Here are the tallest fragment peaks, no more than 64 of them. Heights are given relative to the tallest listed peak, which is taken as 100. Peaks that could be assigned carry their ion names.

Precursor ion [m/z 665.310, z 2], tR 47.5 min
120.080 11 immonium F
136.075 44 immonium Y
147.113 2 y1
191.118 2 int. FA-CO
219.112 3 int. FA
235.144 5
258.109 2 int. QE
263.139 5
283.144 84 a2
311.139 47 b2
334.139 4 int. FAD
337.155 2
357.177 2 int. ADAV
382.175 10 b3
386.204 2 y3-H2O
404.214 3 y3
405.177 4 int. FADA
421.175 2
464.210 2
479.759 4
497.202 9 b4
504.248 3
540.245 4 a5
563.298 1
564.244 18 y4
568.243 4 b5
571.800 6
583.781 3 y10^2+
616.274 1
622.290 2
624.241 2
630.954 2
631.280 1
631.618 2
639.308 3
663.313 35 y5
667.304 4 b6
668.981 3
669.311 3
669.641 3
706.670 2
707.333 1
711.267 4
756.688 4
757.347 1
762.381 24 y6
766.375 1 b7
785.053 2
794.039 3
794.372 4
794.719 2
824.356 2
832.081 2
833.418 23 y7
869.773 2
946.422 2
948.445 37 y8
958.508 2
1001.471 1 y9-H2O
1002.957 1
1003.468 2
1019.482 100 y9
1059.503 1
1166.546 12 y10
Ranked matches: {"YFADAVVC[Carbamidomethyl]QEK": "99%"}
Modified residues: carbamidomethylation on C8
Monoisotopic mass: 1328.6071 Da
Taxon: Schizosaccharomyces pombe
Precursor neutral mass: 1328.605 Da
Looks chimeric with: YVLPGHEGSVNHVDFHPHQDIILSC[Carbamidomethyl]SSDR (5+), giving 263.139 (b2), 464.210 (y4), 624.241 (y5), 711.267 (y6), 824.356 (y7)

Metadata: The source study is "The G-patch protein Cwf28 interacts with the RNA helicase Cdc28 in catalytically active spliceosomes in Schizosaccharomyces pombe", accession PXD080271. Derived from Schizosaccharomyces pombe. The sample: strain: h- cwf28-TAP::KanMX4; genotype: Cwf28 C-terminally TAP-tagged; material: tandem affinity purification eluate from cells; treatment: bait: Cwf28-TAP; medium: YE + 5S, 32 °C; extract: tandem affinity purification, tryptic digest. The protease here was trypsin. Peptides were fragmented with HCD and the spectra were recorded on LTQ Orbitrap Elite.